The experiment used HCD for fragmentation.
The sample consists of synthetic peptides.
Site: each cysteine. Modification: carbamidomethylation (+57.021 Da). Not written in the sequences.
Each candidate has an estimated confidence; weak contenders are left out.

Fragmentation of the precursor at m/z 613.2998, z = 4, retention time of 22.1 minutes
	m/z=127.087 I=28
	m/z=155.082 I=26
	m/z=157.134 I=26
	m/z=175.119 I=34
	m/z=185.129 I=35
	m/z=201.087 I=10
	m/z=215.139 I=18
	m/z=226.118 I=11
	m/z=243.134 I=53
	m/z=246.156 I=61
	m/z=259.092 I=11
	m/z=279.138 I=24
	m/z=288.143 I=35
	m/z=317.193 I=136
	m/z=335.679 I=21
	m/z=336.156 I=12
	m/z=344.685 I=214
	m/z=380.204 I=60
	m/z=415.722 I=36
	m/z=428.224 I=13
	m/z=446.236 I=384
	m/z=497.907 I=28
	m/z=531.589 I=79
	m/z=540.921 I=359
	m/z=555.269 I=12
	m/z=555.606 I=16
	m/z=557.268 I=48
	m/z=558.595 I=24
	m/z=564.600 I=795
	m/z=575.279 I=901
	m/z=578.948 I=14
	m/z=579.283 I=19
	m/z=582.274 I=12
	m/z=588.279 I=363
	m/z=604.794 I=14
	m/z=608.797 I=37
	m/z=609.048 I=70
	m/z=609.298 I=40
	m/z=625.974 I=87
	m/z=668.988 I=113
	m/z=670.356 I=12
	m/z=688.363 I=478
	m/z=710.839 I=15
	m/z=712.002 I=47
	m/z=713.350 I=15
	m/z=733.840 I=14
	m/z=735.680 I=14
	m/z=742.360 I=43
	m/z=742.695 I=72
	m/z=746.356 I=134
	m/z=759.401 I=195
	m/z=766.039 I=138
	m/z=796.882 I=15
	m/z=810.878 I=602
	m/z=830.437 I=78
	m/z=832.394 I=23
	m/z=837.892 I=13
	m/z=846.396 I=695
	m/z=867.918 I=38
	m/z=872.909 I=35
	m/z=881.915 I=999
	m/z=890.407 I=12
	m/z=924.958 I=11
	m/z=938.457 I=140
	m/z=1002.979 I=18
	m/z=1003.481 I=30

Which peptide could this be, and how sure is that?
1. GPASSHRESPRGSGGAEAALEEAAR	99%

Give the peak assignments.
* 127.087 = a(2)
* 155.082 = b(2)
* 157.134 = internal AL-CO
* 175.119 = y(1)
* 185.129 = internal AL
* 201.087 = internal AE
* 215.139 = internal LE-CO
* 226.118 = b(3)
* 243.134 = internal LE
* 246.156 = y(2)
* 259.092 = internal EE
* 279.138 = y(5)-H2O++
* 288.143 = y(5)++
* 317.193 = y(3)
* 335.679 = y(6)-H2O++
* 344.685 = y(6)++
* 380.204 = y(7)++
* 415.722 = y(8)++
* 428.224 = y(4)-H2O
* 446.236 = y(4)
* 497.907 = b(16)+++
* 540.921 = b(17)+++
* 557.268 = y(5)-H2O
* 564.600 = b(18)+++
* 575.279 = y(5)
* 588.279 = b(19)+++
* 608.797 = p-H2O++++
* 609.048 = p-NH3++++
* 609.298 = p-NH3++++ M+1
* 625.974 = b(20)+++
* 668.988 = b(21)+++
* 670.356 = y(6)-H2O
* 688.363 = y(6)
* 710.839 = b(15)++
* 712.002 = b(22)+++
* 713.350 = y(21)+++
* 735.680 = b(23)+++
* 742.360 = y(22)+++
* 742.695 = y(22)+++ M+1
* 746.356 = b(16)++
* 759.401 = y(7)
* 766.039 = y(23)+++
* 810.878 = b(17)++
* 830.437 = y(8)
* 846.396 = b(18)++
* 872.909 = b(19)-H2O++
* 881.915 = b(19)++
* 938.457 = b(20)++
* 1002.979 = b(21)++
* 1003.481 = b(21)++ M+1

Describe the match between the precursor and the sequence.
A theoretical m/z of 613.2996 puts the error at +0.3 ppm.